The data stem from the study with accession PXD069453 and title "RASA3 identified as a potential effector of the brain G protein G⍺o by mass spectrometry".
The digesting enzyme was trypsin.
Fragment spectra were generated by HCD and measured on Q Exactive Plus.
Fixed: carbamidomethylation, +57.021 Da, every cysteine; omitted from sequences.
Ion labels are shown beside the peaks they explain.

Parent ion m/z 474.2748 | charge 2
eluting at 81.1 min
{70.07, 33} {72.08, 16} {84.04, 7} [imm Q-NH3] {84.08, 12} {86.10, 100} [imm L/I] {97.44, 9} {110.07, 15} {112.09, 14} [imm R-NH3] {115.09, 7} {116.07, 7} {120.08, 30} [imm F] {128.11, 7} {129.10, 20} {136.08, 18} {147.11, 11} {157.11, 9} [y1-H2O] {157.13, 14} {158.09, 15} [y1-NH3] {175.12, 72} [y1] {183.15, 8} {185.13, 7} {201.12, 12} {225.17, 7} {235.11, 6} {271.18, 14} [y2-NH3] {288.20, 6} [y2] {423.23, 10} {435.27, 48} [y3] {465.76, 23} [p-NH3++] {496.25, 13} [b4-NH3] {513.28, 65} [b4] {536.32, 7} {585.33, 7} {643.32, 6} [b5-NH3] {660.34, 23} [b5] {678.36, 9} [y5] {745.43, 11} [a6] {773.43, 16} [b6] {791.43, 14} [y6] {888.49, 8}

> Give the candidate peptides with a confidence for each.
RLQDFLR
ID confidence: very high, 98%

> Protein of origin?
Spectrin beta chain (Sptbn2, Q68FG2), residues 1066 to 1072; number of other genes with the same peptide: 1.

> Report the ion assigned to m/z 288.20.
At m/z 288.20: y2, corresponding to the last 2 residues (LR), charge 1+.

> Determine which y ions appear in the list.
y1, y2, y3, y5 and y6.